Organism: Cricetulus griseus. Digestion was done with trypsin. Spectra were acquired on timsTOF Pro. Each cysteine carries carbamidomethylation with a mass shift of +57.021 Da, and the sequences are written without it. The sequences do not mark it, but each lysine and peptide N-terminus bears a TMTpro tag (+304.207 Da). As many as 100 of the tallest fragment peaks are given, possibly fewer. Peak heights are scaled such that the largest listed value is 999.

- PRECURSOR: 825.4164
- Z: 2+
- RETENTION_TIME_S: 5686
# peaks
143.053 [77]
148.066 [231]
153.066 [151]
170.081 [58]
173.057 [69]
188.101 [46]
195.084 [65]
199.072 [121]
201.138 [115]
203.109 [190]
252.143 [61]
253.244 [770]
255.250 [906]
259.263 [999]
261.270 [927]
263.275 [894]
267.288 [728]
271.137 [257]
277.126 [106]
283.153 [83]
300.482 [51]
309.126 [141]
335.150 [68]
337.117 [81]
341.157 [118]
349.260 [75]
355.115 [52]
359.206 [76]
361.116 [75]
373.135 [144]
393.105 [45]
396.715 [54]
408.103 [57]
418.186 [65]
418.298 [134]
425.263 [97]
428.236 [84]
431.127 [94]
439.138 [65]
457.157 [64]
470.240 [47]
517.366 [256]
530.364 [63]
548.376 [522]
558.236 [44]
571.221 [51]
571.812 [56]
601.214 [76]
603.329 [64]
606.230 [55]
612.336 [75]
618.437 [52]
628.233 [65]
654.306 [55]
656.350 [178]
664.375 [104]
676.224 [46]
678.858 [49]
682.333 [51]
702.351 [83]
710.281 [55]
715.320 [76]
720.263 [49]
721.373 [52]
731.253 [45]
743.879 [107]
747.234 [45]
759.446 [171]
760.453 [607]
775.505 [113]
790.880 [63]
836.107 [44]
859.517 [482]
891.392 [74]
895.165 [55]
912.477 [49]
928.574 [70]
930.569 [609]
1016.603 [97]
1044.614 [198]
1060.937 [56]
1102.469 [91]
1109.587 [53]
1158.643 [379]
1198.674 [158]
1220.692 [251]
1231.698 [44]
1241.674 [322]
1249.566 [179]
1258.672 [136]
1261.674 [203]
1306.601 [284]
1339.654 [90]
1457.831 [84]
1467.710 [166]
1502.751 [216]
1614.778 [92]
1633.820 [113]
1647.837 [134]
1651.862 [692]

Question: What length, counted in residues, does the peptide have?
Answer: 12 residues in total.

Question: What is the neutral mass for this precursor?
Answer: 1648.818 Da [(m/z − 1.00728) × 2].

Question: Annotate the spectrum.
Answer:
373.135,y(3)-H2O
418.298,b(1)
517.366,b(2)
606.230,y(5)
760.453,b(4)
859.517,b(5)
930.569,b(6)
1016.603,a(7)
1044.614,b(7)
1158.643,b(8)
1241.674,b(9)-H2O
1502.751,b(11)

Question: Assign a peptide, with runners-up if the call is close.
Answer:
1) LVQDVANNTNEE (0.99)

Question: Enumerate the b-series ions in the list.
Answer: b1, b2, b4, b5, b6, b7, b8 and b11.